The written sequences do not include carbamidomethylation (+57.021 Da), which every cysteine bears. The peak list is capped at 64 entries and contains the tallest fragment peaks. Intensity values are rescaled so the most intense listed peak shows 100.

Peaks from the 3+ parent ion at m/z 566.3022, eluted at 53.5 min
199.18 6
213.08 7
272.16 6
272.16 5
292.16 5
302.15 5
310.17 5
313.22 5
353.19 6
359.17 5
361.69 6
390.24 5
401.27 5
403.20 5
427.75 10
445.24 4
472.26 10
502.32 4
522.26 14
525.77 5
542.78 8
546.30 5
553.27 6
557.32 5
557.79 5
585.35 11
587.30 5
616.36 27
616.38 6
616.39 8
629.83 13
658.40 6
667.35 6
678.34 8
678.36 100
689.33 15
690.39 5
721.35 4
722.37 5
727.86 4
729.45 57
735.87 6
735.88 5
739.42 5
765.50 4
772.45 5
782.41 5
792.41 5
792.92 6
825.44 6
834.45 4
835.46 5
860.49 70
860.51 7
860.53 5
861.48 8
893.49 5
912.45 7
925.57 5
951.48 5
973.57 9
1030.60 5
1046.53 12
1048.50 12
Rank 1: LLDPPLHEFLPDYK (99%)
Chemical formula: C82H121N17O22; Calculated mass: 1695.8872 Da; Share of listed intensity explained: 28%; Backbone bonds with an ion: 8 of 13; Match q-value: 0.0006; From protein: pyruvate, phosphate dikinase (NEF87_001511, A0ABY6HRP1); Position in protein: 621-634; Species: Candidatus Lokiarchaeum
Peak annotations: 199.18 is a2; 292.16 is y2-H2O; 310.17 is y2; 522.26 is y4; 629.83 is y10++; 678.36 is y11++; 735.87 is y12++; 782.41 is y6; 792.41 is y13++; 792.92 is y13++ iso1; 1048.50 is y8
Probably co-isolated: TGLMLNLLEK/2 at m/z 566.32, with 272.16 is b3; 403.20 is b4; 502.32 is y4; 729.45 is y6; 860.49 is y7; 1030.60 is y9

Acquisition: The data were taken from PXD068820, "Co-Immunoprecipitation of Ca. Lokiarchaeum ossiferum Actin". Taxon: Candidatus Lokiarchaeum ossiferum. Experimental condition: material: formaldehyde-crosslinked cell lysate; treatment: anti-Lokiactin antibody pull-down; extract: immunoprecipitation, on-bead digest. Proteins were proteolysed with trypsin. Measured on timsTOF HT.